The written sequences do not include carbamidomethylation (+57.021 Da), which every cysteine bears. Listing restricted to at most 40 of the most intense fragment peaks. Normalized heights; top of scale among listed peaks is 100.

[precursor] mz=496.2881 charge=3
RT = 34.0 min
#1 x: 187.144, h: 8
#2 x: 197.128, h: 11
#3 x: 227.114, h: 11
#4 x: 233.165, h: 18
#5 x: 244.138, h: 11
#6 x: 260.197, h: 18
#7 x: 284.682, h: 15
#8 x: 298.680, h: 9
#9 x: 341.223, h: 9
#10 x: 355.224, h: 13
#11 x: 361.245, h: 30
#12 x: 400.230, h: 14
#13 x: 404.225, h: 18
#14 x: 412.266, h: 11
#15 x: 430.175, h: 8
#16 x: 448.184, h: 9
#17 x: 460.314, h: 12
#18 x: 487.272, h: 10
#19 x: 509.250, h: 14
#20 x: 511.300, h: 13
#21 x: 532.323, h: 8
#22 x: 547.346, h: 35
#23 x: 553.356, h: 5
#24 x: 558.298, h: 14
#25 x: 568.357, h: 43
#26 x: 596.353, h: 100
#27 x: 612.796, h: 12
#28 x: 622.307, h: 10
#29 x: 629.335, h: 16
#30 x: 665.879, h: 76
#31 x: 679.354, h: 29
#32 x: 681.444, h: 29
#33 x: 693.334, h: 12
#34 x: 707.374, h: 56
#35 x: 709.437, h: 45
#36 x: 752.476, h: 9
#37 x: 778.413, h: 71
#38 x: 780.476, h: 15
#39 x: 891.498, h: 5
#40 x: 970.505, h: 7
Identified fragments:
260.197 y2 +IK
361.245 y3 +T
460.314 y4 +V
547.346 y5 +S
707.374 y6 +C
778.413 y7 +A
891.498 y8 +I
665.879 y12²⁺
400.230 b4
596.353 b6 +PV
298.680 b6²⁺
709.437 b7 +I
355.224 b7²⁺
780.476 b8 +A
487.272 y9-NH3²⁺
568.357 a6
681.444 a7
752.476 a8
197.128 int(PV)
244.138 int(SR)
448.184 int(CSVT)
First choice: GVSRPVIACSVTIK
Match probability: 0.99
Chemical formula: C64H115N19O19S
Theoretical neutral mass: 1485.8337 Da
Precursor error: +5.9 ppm
Source protein: NHP2-like protein 1 (SNU13, P55769)
Measured neutral mass: 1485.842 Da
Residues whose order the peaks leave open: G1-V2, S3-R4, P5-V6, I13-K14

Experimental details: Sample species: Homo sapiens. The sample: run type: fraction series; material: cell lysate tryptic digest; method: 2D SCX-RP UHPLC-MS/MS, short gradients; fraction: SCX 100 mM salt step. Fragmentation: HCD.